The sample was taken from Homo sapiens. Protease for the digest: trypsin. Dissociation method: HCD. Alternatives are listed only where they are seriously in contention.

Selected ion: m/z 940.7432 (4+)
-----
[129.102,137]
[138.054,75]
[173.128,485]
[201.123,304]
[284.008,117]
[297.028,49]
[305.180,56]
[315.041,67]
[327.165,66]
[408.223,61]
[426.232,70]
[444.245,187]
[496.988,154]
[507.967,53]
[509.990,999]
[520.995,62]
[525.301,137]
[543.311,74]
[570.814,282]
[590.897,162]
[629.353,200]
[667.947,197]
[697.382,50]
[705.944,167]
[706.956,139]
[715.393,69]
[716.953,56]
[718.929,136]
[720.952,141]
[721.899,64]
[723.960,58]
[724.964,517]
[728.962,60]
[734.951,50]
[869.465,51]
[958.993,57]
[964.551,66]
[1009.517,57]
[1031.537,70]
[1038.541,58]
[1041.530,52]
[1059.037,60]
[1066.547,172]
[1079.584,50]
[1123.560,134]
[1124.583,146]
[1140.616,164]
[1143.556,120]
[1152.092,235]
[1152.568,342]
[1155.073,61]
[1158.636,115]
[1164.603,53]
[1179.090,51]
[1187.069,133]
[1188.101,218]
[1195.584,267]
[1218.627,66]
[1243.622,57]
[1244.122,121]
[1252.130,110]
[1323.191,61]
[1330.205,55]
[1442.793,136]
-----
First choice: TVGSVVSSVALTGVLSGNGGTNVNM(ox)PVSKPTSWAAIASK
Match confidence: 0.90
Also possible: none
Modifications: oxidation on M25; Molecular formula: C162H271N45O55S; Calculated monoisotopic mass: 3758.9513 Da; Mass error: -2.0 ppm; Matched intensity: 39%
Marked peaks:
- 129.102: y1-H2O
- 173.128: a2
- 201.123: b2
- 305.180: y3
- 327.165: b4-H2O
- 408.223: y8-H2O++
- 426.232: b5-H2O
- 444.245: b5
- 525.301: b6-H2O
- 543.311: b6
- 721.899: y14++
- 869.465: b10-H2O
- 958.993: y18++
- 1009.517: y19++
- 1031.537: y10
- 1066.547: y21++
- 1123.560: y22++
- 1140.616: b13-H2O
- 1143.556: y23-NH3++
- 1158.636: b13
- 1187.069: y24-NH3++
- 1195.584: y24++
- 1243.622: y25-NH3++
- 1244.122: y25-NH3++ isotope
- 1252.130: y25++
- 1442.793: y14